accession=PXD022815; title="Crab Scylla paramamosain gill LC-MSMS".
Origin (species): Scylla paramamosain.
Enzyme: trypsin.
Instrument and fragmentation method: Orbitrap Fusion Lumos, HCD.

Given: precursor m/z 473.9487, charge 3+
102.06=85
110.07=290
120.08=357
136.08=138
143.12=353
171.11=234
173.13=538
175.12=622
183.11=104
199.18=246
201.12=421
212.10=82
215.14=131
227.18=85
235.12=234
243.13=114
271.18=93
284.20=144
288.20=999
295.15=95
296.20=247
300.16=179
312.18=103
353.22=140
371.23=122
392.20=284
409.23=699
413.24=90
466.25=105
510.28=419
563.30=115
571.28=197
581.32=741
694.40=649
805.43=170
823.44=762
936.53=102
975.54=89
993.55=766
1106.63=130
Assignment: ISLIGIELATPHR [99%]
Modifications: none; Error: -0.2 ppm; Cleavage: one end was not made by the enzyme; Residues whose order the peaks leave open: I1-S2
Peaks accounted for: 102.06 (imm(E)); 110.07 (imm(H)); 143.12 (int. IG-CO); 171.11 (int. IG); 173.13 (a2); 175.12 (y1); 183.11 (b2-H2O); 199.18 (int. LI-CO); 201.12 (b2); 215.14 (int. IE-CO); 227.18 (int. LI); 235.12 (int. PH); 243.13 (int. IE); 284.20 (int. LIG); 295.15 (y2-NH3); 296.20 (b3-H2O); 300.16 (int. GIE); 312.18 (y2); 371.23 (int. SLIG); 392.20 (y3-NH3); 409.23 (y3); 413.24 (int. IGIE); 510.28 (y4); 563.30 (y5-H2O); 581.32 (y5); 694.40 (y6); 805.43 (y7-H2O); 823.44 (y7); 936.53 (y8); 975.54 (y9-H2O); 993.55 (y9); 1106.63 (y10)